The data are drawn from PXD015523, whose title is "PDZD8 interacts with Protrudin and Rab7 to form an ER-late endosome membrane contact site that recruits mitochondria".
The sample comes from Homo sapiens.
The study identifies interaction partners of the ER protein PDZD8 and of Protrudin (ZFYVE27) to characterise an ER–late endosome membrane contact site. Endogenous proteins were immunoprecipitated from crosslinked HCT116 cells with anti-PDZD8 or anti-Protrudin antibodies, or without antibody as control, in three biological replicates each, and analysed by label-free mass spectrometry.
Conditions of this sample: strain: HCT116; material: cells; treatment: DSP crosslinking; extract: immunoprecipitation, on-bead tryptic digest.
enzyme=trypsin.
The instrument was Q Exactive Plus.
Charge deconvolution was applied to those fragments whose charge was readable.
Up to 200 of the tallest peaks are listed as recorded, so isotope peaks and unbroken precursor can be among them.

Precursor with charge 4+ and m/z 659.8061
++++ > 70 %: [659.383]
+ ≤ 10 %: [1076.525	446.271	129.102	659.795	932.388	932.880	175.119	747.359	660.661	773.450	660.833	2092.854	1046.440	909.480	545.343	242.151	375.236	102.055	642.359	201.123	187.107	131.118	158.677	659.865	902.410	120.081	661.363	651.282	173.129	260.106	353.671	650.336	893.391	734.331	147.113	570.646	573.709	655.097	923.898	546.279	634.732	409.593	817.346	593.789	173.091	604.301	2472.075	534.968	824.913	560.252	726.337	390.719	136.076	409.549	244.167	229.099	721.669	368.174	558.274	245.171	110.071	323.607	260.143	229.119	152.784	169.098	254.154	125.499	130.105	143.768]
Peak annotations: 175.119 = y(1) +R; 375.236 = y(3) +SL; 446.271 = y(4) +A; 545.343 = y(5) +V; 773.450 = y(7) +ID; 902.410 = y(16)²⁺; 260.143 = b(2) +MK; 734.331 = b(6); 817.346 = b(14)²⁺; 932.388 = b(16)²⁺ +TE; 1046.440 = b(18)²⁺ +ID; 642.359 = y(6)-H2O; 102.055 = immonium E; 110.071 = immonium H
Proposed peptide: MKNSC(cam)IVC(cam)NMGHSNTEIDVASLR (prob. 0.90)
PTMs: carbamidomethylation on C5 and carbamidomethylation on C8; Elemental formula: C105H178N34O37S4; Theoretical neutral mass: 2635.1975 Da; Precursor mass error: -0.8 ppm; Intensity explained: 7%; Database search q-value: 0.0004; Protein match: Adenosylhomocysteinase 3 (AHCYL2, Q96HN2); Location: 469-491; Protein's organism: Homo sapiens; Precursor neutral mass: 2635.195 Da; Residues whose order the peaks leave open: M1-K2, N3-I6, C8-N14, T15-E16, I17-D18, S21-L22